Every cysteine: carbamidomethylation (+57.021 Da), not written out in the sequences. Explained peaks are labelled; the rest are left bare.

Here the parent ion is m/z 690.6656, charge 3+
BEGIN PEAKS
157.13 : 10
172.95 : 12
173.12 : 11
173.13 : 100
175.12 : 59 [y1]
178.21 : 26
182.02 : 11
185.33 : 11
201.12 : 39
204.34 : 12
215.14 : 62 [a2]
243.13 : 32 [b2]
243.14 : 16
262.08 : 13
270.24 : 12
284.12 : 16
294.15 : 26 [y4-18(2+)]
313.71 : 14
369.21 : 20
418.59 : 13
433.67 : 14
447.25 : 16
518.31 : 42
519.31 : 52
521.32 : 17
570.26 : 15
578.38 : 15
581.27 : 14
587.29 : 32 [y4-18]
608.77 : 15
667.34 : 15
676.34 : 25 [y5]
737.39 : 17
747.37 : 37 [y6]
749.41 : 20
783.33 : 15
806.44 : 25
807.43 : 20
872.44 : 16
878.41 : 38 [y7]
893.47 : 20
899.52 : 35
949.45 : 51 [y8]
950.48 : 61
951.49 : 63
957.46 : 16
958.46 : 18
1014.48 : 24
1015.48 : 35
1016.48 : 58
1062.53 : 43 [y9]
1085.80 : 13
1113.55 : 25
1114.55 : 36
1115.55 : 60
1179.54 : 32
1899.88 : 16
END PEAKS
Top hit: LESDASNKYLAMAAW[Oxidation]LDR
Confidence: 0.35
Precursor neutral mass: 2068.975 Da

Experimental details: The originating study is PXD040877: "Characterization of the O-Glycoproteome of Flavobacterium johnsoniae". Species of origin: Flavobacterium johnsoniae UW101. Cells fractionated into membrane, soluble and culture fluid; SDS-PAGE, 12 gel bands excised, in-gel trypsin digestion; label-free LC-MS/MS on Orbitrap Fusion Lumos. The protease used was trypsin. Instrument of acquisition: Orbitrap Fusion Lumos.